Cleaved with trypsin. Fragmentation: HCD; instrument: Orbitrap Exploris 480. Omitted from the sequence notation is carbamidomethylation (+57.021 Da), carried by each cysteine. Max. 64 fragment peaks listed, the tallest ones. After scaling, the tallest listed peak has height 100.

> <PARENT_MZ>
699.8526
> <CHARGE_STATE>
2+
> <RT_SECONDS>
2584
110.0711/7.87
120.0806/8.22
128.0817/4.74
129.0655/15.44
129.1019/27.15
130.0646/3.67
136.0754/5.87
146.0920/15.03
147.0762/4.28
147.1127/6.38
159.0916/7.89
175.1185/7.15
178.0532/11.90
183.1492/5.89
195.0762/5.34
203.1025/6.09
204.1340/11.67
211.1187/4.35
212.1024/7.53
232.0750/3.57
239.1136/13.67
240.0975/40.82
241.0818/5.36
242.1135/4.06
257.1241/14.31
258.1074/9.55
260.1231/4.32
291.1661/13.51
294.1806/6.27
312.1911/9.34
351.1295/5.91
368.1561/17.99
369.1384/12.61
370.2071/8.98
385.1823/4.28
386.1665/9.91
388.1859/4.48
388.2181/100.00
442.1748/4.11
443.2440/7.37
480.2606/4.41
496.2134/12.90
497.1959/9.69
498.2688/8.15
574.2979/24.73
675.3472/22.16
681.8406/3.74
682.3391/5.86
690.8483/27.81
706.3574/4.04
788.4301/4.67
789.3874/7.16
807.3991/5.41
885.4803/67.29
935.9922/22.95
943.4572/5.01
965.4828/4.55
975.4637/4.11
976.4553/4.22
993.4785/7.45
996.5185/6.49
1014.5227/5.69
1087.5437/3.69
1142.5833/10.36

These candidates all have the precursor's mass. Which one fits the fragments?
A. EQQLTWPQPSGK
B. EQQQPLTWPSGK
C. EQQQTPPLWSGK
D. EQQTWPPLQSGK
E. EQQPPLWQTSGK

The answer is B. Matched b and y ions: 6 for A, 11 for B, 7 for C, 5 for D and 6 for E.

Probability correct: 99%
Annotated peaks: y1-H2O (129.1019), y1 (147.1127), immonium W (159.0916), y2 (204.1340), b2-H2O (240.0975), b2-NH3 (241.0818), int(PSG) (242.1135), int(QQ) (257.1241), b2 (258.1074), y3 (291.1661), int(PLT-H2O) (294.1806), int(PLT) (312.1911), b3-H2O (368.1561), b3-NH3 (369.1384), y4-H2O (370.2071), int(QQQ) (385.1823), b3 (386.1665), y4 (388.2181), y8++ (443.2440), b4-H2O (496.2134), b4-NH3 (497.1959), y9-H2O++ (498.2688), y5 (574.2979), y6 (675.3472), precursor-H2O++ (690.8483), b6-H2O (706.3574), y7 (788.4301), b7-H2O (807.3991), y8 (885.4803), b8-H2O (993.4785), y9-NH3 (996.5185)